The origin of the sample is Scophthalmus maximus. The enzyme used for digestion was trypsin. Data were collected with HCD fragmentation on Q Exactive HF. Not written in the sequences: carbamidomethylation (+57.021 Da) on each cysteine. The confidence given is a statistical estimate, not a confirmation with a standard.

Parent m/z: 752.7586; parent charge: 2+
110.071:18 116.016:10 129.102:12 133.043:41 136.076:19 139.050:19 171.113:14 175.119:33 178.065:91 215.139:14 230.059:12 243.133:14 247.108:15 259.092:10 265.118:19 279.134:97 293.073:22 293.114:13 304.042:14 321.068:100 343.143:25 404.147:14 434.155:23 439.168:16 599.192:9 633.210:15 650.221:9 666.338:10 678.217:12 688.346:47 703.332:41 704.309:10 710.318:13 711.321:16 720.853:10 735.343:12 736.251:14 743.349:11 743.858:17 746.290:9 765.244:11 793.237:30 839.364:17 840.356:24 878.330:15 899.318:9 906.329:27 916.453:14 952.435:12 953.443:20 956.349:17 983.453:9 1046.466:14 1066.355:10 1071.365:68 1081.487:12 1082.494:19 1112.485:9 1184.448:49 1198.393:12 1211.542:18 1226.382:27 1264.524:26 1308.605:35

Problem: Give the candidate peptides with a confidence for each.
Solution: CCLDGYHCCPY (confidence 99%)

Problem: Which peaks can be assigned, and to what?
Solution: {"immonium H": 110.071, "a1": 133.043, "immonium Y": 136.076, "y2": 279.134, "a2": 293.073, "b2": 321.068, "b3": 434.155, "y3": 439.168, "y4": 599.192, "y5": 736.251, "a7": 878.330, "y6": 899.318, "b7": 906.329, "y7": 956.349, "b8": 1066.355, "y8": 1071.365, "y9": 1184.448, "a9": 1198.393, "b9": 1226.382}

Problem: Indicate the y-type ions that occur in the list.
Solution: y2, y3, y4, y5, y6, y7, y8 and y9.

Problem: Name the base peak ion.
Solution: Peak m/z 321.068 -> b2: the first 2 residues (CC), charge 1+.

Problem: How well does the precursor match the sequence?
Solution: The calculated m/z is 752.7593, so the error is -0.9 ppm.